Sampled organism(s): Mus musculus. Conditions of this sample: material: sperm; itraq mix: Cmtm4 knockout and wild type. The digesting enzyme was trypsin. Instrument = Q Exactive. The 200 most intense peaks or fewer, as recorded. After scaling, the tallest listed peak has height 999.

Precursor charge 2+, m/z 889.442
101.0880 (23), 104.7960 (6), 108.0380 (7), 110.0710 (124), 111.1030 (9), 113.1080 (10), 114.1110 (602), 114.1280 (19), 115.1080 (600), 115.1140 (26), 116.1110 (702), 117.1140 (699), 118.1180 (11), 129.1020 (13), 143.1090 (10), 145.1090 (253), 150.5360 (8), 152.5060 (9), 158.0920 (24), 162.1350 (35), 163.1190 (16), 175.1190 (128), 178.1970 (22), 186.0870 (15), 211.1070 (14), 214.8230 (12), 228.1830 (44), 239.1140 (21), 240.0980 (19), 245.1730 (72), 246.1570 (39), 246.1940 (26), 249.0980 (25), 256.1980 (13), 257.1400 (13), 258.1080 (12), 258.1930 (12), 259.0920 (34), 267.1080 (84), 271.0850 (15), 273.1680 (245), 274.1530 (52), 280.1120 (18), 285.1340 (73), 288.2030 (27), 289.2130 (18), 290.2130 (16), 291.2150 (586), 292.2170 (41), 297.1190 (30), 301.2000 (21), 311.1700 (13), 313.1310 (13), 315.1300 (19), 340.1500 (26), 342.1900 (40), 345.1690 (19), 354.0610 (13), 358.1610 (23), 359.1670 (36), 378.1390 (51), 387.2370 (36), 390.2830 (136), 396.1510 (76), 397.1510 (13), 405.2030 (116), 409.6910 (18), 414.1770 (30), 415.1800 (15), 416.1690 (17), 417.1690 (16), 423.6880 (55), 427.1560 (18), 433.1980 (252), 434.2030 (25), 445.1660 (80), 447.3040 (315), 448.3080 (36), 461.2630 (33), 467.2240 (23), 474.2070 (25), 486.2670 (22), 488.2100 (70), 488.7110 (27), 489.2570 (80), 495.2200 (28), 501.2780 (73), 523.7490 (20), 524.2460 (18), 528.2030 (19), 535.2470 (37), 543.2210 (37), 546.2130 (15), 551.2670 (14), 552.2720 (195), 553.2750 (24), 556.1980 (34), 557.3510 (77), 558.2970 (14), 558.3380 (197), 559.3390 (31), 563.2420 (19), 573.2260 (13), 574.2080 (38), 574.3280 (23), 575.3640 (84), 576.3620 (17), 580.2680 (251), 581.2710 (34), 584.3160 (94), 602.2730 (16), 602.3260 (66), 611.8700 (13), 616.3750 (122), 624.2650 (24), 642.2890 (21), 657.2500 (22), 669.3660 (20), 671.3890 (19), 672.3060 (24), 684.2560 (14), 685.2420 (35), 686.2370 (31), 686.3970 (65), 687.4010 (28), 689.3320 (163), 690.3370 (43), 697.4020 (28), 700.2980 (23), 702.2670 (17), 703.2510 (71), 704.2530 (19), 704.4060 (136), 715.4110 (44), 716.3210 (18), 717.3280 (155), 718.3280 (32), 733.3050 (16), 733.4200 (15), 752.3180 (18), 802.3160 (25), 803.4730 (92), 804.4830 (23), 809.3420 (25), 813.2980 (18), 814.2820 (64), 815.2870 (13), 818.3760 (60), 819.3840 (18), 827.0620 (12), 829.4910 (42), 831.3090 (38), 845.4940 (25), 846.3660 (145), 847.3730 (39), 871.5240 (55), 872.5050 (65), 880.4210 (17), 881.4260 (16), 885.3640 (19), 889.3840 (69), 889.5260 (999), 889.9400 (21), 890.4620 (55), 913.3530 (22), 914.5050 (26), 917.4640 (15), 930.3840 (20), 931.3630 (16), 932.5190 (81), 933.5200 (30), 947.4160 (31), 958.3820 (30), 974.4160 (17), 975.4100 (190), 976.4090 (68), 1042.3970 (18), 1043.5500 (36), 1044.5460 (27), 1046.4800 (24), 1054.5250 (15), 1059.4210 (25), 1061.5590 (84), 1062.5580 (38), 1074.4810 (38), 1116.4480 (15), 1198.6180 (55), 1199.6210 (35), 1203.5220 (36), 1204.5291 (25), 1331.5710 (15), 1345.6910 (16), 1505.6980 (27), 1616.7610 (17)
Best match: [+144.1021]-QC[+57.0215]FHEEVEQGVK[+144.1021] (confident, 99%)
PTMs: an iTRAQ 4-plex tag on the N-terminus, carbamidomethylation on C2 and an iTRAQ 4-plex tag on K12; Calculated mass: 1776.8709 Da; Matched intensity: 69%; Bond coverage: 11 of 11; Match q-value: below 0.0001; Protein's organism: Mus musculus; Neutral mass: 1776.869 Da
Ions assigned: 116.1110 reporter ion, 117.1140 reporter ion, 114.1110 reporter ion, 115.1080 reporter ion, 291.2150 y1, 447.3040 y3, 145.1090 whole tag, 433.1980 b2, 580.2680 b3, 273.1680 b1, 558.3380 y4-NH3, 552.2720 a3, 975.4100 b6, 689.3320 a4, 717.3280 b4, 846.3660 b5, 390.2830 y2, 704.4060 y5, 110.0710 imm H, 405.2030 a2, 803.4730 y6, 267.1080 internal HE, 575.3640 y4, 1061.5590 y8, 932.5190 y7, 445.1660 internal C[+57.0215]FH, 557.3510 y4-H2O, 396.1510 internal HEE, 285.1340 internal FH, 245.1730 a1, 488.2100 b6++, 976.4090 b6 M+1, 686.3970 y5-H2O, 818.3760 a5, 1198.6180 y9, 378.1390 internal HEE-H2O, 690.3370 a4 M+1, 292.2170 y1 M+1, 847.3730 b5 M+1, 574.2080 internal C[+57.0215]FHE, 1062.5580 y8 M+1, 1074.4810 b7, 543.2210 internal FHEE, 1203.5220 b8, 1043.5500 y8-H2O, 448.3080 y3 M+1, 1199.6210 y9 M+1, 581.2710 b3 M+1, 259.0920 internal EE, 718.3280 b4 M+1, 947.4160 a6, 559.3390 y4-NH3 M+1, 414.1770 internal FHE, 958.3820 b6-NH3, 933.5200 y7 M+1, 297.1190 internal EQG-H2O, 687.4010 y5-H2O M+1, 495.2200 internal HEEV, 1044.5460 y8-H2O M+1, 488.7110 b6++ M+1, 340.1500 internal EEV-H2O, 115.1140 reporter ion, 914.5050 y7-H2O, 1204.5291 b8 M+1, 249.0980 internal HE-H2O, 434.2030 b2 M+1, 158.0920 internal QG-CO, 553.2750 a3 M+1, 1046.4800 a7, 358.1610 internal EEV, 804.4830 y6 M+1, 700.2980 b4-NH3, 239.1140 internal HE-CO, 315.1300 internal EQG, 240.0980 internal EQ-H2O, 563.2420 b3-NH3, 819.3840 a5 M+1, 576.3620 y4 M+1, 416.1690 b2-NH3, 1345.6910 y10, 415.1800 internal FHE M+1, 186.0870 internal QG, 1331.5710 b9, 257.1400 internal FH-CO, 397.1510 internal HEE M+1, 258.1080 internal EQ, 118.1180 reporter ion M+1